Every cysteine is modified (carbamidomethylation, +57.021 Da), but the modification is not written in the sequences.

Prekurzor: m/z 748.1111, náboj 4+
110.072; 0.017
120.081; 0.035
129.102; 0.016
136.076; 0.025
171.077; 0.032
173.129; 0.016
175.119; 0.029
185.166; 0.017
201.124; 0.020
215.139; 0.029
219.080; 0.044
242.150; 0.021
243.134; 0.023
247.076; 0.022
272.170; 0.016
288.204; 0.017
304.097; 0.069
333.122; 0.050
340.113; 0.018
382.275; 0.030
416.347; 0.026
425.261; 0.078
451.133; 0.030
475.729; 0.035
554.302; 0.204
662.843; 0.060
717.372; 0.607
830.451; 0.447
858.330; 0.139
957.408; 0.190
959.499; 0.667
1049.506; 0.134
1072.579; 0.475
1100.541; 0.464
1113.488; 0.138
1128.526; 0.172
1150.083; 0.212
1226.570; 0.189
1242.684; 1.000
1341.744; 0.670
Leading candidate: DMGM[Oxidation]QIVTEETEHMVGLLELYEHLR [fairly confident, 95%]
Mods: oxidation on M4 | Chemical formula: C128H205N33O43S3 | Mass error: +4.1 ppm | Cleavages seen: 14 of 24 | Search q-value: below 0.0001 | Taxon: Toxoplasma gondii | Measured neutral mass: 2988.415 Da
Annotated peaks: y1 = 175.119, y2 = 288.204, y3 = 425.261, y4 = 554.302, y5 = 717.372, y6 = 830.451, y7 = 959.499, y8 = 1072.579, y10 = 1242.684, y11 = 1341.744, y17²⁺ = 1049.506, b2 = 247.076, b3 = 304.097, b4 = 451.133, b20-NH3²⁺ = 1128.526, a2 = 219.080, internal VT-CO = 173.129, internal VT = 201.124, internal LE-CO = 215.139, internal QI = 242.150, internal LE = 243.134, internal GM[Oxidation]Q = 333.122, immonium H = 110.072, immonium Y = 136.076

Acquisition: The study covers Homo sapiens and Toxoplasma gondii RH. Recorded for this sample: strain: RH AP2XII-1 mAID / AP2XI-2 mAID; material: infected human foreskin fibroblast cells; genotype: AP2XII-1 and AP2XI-2 conditional double knockdown (auxin-inducible degron); treatment: indole-3-acetic acid (AP2 depletion); time: 48 h; medium: DMEM with 10% fetal bovine serum. The digestion used trypsin. Instrument for these spectra: Q Exactive HF.